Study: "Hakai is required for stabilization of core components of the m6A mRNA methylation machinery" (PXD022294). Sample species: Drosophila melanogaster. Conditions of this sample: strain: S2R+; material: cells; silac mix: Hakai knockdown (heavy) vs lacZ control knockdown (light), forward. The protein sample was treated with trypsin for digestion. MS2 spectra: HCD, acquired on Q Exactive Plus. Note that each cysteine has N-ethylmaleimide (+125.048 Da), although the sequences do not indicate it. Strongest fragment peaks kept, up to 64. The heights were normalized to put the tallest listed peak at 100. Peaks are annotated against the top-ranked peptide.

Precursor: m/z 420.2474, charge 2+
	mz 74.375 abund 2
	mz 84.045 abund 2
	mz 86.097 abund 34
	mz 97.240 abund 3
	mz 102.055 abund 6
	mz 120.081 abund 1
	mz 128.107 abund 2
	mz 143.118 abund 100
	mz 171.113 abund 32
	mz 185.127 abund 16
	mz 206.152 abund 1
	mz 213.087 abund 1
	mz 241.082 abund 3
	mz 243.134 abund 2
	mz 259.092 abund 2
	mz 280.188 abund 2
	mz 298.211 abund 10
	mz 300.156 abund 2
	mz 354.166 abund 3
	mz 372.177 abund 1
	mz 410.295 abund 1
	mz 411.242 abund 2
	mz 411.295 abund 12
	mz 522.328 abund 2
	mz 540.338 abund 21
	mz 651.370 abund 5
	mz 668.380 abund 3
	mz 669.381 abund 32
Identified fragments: {"185.127": "y1 +R[+10.0083]", "298.211": "y2 +L", "411.295": "y3 +L", "540.338": "y4 +E", "669.381": "y5 +E", "171.113": "b2 +GL", "300.156": "b3 +E", "522.328": "y4-H2O", "651.370": "y5-H2O", "143.118": "a2", "411.242": "p-H2O(2+)", "241.082": "int. EE-H2O", "243.134": "int. LE", "259.092": "int. EE", "354.166": "int. LEE-H2O", "372.177": "int. LEE", "84.045": "immonium E-H2O", "86.097": "immonium L/I", "102.055": "immonium E"}
Putative peptide: GLEELLR[+10.0083]
Est. probability: 99%
Modifications: a heavy SILAC label on R7
Elemental formula: C30[13C]6H64N6[15N]4O12
Error: +1.7 ppm
Explained intensity: 95%
Measured neutral mass: 838.480 Da
Residues whose order the peaks leave open: G1-L2